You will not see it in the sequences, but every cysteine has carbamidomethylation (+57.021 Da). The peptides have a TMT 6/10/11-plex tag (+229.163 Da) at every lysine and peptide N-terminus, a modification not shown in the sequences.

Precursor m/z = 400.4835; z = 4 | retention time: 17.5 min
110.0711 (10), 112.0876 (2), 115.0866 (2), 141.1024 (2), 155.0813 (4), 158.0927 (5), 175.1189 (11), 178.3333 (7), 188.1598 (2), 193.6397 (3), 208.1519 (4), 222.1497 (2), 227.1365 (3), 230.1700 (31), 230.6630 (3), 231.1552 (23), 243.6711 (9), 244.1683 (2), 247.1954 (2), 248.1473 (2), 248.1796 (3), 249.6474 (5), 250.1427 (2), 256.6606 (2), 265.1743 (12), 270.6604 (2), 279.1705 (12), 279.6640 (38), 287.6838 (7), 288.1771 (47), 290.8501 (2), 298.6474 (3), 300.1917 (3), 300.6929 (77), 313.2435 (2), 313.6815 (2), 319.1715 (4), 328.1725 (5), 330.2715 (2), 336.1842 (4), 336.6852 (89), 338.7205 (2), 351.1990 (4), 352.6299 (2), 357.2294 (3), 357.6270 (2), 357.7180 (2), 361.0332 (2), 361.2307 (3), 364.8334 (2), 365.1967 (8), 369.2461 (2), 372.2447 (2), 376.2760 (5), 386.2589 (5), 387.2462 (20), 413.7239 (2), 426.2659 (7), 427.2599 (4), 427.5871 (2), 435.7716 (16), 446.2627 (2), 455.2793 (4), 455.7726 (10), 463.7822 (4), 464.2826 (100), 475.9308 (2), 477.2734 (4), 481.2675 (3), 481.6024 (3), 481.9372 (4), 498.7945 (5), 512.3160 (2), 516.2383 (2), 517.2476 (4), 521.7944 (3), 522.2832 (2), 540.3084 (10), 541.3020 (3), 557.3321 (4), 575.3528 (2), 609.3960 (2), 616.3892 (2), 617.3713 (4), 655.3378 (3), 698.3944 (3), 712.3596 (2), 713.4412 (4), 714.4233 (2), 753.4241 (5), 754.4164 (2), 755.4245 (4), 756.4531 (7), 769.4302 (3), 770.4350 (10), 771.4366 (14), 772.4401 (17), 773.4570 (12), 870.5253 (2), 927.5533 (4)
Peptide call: RGNN(deam)GPPKSGR, probability 0.99
Chemical formula: C61[13C]8H117N21[15N]2O20
Monoisotopic mass: 1597.9054 Da
Mass error: -0.3 ppm
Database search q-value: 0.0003
Organism: Homo sapiens
Order not fixed by the main ion series: S9-G10
Ion assignments: {"112.0876": "immonium R-NH3", "155.0813": "internal-GP", "158.0927": "y1-NH3", "175.1189": "y1", "193.6397": "b1++", "222.1497": "b2++", "230.1700": "whole tag", "270.6604": "b3-NH3++", "279.1705": "b3++", "290.8501": "y6+++", "319.1715": "y3", "328.1725": "b4-NH3++", "336.6852": "b4++", "338.7205": "y4++", "365.1967": "b5++", "387.2462": "y5++", "413.7239": "b6++", "426.2659": "b2-NH3", "427.2599": "y6-NH3++", "427.5871": "b8+++", "435.7716": "y6++", "455.2793": "y7-H2O++", "455.7726": "y7-NH3++", "464.2826": "y7++", "521.7944": "y8++", "540.3084": "b3-NH3", "557.3321": "b3", "609.3960": "internal-GPPK", "655.3378": "b4-NH3", "712.3596": "b5-NH3", "756.4531": "y5-NH3", "870.5253": "y6", "927.5533": "y7"}

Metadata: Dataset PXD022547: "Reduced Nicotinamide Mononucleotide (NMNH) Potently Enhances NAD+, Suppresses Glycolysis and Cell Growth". The sample derives from Homo sapiens. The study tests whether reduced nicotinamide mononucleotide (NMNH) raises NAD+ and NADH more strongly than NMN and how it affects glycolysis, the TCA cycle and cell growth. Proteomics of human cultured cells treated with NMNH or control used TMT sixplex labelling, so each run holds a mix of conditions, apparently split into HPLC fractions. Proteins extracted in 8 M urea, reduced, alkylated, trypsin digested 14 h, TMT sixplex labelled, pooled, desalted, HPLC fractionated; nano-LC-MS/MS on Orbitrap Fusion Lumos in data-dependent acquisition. Sample details: material: cultured cells. The digesting enzyme was trypsin. Measured on Orbitrap Fusion Lumos (HCD).